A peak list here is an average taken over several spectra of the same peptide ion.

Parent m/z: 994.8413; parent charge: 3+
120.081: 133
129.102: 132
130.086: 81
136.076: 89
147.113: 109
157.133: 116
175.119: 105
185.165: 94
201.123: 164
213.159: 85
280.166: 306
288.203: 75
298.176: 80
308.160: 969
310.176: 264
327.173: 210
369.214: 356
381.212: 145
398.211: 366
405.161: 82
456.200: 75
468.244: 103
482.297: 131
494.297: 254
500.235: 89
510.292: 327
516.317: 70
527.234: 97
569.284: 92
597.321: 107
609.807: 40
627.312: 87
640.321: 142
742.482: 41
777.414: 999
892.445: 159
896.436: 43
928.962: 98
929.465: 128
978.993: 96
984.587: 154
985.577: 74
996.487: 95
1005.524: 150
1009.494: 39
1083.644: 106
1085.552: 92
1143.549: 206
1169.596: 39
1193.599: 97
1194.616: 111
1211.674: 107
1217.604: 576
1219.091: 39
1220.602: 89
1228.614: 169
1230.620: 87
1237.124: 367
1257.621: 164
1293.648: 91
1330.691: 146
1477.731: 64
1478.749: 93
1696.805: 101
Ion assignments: 120.081 -> imm(F), 129.102 -> y1-H2O, 130.086 -> y1-NH3, 136.076 -> imm(Y), 147.113 -> y1, 185.165 -> internal-LV-CO, 201.123 -> internal-IS, 213.159 -> internal-LV, 298.176 -> a3, 308.160 -> b3-H2O, 310.176 -> y2, 381.212 -> y3, 405.161 -> internal-STDT, 456.200 -> internal-GNHF, 468.244 -> internal-PADLA, 482.297 -> a5, 494.297 -> y4, 510.292 -> b5, 597.321 -> b6, 777.414 -> y7, 892.445 -> y8, 896.436 -> b9-H2O, 928.962 -> y17++, 929.465 -> y17++ M+1, 1005.524 -> y9, 1085.552 -> y20++, 1193.599 -> y22++, 1217.604 -> y11, 1237.124 -> y23++, 1293.648 -> y24++, 1330.691 -> y12
Interpretation: Q[Gln->pyro-Glu]TLAISTDTLVAGNHFLPDIDPADLAYK
Confidence: secure
Modifications: cyclisation to pyroglutamate on Q1
Intensity explained: 61%
Cleavages seen: 14 of 27
Residues the ladder does not order: Q1-A4, T7-D8, T9-V11, A12-F16, P18-D19, P22-D24

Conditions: Sample origin: Escherichia coli. Fragmentation type: HCD.